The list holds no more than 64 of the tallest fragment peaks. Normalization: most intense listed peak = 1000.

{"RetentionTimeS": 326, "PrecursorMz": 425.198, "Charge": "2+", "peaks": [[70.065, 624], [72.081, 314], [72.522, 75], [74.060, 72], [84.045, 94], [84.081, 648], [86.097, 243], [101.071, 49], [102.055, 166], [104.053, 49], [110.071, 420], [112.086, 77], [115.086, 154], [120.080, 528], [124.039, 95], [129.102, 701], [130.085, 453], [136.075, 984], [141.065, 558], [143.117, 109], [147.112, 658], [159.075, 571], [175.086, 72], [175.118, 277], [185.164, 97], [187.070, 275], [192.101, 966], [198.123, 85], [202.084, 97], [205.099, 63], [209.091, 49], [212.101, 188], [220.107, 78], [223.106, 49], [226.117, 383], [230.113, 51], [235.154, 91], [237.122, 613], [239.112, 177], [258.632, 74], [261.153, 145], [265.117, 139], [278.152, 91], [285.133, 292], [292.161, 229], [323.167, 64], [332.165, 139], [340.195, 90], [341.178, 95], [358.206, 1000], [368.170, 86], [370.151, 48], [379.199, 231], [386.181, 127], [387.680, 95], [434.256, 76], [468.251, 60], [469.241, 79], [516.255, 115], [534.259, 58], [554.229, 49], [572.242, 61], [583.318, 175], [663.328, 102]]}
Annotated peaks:
mz,ion
129.102,y1-H2O
147.112,y1
84.081,immonium K-NH3
159.075,a2
120.080,immonium F
130.085,y1-NH3
110.071,immonium H
187.070,b2
379.199,y3
102.055,immonium E
332.165,y5++
386.181,FHT internal
516.255,y4
663.328,y5
387.680,y6-H2O++
84.045,immonium E-H2O
278.152,y2
368.170,FHT-H2O internal
258.632,y4++
74.060,immonium T
572.242,b5
554.229,b5-H2O
104.053,immonium M
370.151,HTM internal
Leading candidate: GEFHTMK (99%)
Formula: C37H56N10O11S | Calculated mass: 848.3851 Da | Intensity explained: 39% | Backbone bonds with an ion: 5 of 6 | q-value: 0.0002 | Source protein: Uncharacterized protein (NITMOv2_2235, A0A0K2GCG4) | Protein positions: 102-108 | Organism: Nitrospira moscoviensis | Neutral mass: 848.381 Da | Order not shown by the fragments: G1-E2

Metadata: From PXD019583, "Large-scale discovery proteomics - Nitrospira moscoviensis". The sample was obtained from Nitrospira moscoviensis. Conditions of this sample: run type: fraction series; strain: M-1; genome: NZ_CP011801.1; material: cells; medium: NOB mineral salts medium with nitrite; setting: membrane bioreactor, steady state; extract: soluble protein fraction, high pH reversed-phase fractionated; fraction: high pH fraction 2. Digestion of the proteins employed trypsin. Analysis was carried out on Q Exactive.